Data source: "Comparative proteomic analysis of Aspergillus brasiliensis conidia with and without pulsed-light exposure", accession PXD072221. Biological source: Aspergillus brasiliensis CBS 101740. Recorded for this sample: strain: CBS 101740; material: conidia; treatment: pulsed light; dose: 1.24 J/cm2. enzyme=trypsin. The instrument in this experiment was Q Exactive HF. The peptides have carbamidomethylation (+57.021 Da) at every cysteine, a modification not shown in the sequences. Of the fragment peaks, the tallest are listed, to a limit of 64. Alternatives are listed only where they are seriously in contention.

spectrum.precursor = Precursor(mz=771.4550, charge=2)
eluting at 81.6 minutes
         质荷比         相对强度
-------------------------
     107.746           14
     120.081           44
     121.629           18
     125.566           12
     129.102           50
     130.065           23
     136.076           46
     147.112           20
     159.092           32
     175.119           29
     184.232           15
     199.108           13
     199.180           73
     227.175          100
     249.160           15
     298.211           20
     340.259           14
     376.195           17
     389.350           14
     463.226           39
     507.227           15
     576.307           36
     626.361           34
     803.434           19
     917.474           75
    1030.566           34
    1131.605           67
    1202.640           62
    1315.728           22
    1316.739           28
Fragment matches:
  175.119 y(1) +R
  376.195 y(3) +SN
  463.226 y(4) +S
  576.307 y(5) +L
  803.434 y(7) +NL
  917.474 y(8) +N
  1030.566 y(9) +L
  1131.605 y(10) +T
  1202.640 y(11) +A
  1315.728 y(12) +L
  227.175 b(2) +LL
  340.259 b(3) +L
  199.180 a(2)
  298.211 int(LLA)
  1316.739 y(12) iso1
Hits:
#1 LLLATLNNLLSSNR [confident, 99%]
Chemical formula: C67H120N20O21 | Theoretical neutral mass: 1540.8937 Da | Error: +1.1 ppm | Bonds covered: 10 of 13 | Species: Aspergillus brasiliensis | Order not shown by the fragments: N8-L9, S12-N13